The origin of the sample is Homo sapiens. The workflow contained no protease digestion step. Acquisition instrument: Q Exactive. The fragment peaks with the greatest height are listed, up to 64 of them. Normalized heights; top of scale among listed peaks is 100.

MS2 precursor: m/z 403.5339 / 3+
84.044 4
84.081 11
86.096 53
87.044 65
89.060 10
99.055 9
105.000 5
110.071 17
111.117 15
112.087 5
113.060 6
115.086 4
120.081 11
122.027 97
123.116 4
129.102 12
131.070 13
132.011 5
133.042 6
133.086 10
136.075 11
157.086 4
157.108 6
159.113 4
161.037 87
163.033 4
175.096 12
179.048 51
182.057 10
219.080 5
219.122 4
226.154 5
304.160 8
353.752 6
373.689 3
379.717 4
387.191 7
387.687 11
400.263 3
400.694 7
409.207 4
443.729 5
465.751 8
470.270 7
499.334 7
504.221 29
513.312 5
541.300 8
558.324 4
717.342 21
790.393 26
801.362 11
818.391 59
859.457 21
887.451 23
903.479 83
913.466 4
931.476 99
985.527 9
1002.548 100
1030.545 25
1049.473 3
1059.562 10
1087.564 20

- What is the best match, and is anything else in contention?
  1) RMTDGRTLVGC (confidence 0.99)

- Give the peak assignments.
  86.10 (imm L/I), 112.09 (imm R-NH3), 122.03 (y1), 161.04 (y2-H2O), 179.05 (y2), 400.69 (b7-H2O 2+), 504.22 (b4), 717.34 (b6), 790.39 (a7), 801.36 (b7-NH3), 818.39 (b7), 903.48 (a8), 913.47 (b8-H2O), 931.48 (b8), 1002.55 (a9), 1030.55 (b9), 1059.56 (a10), 1087.56 (b10)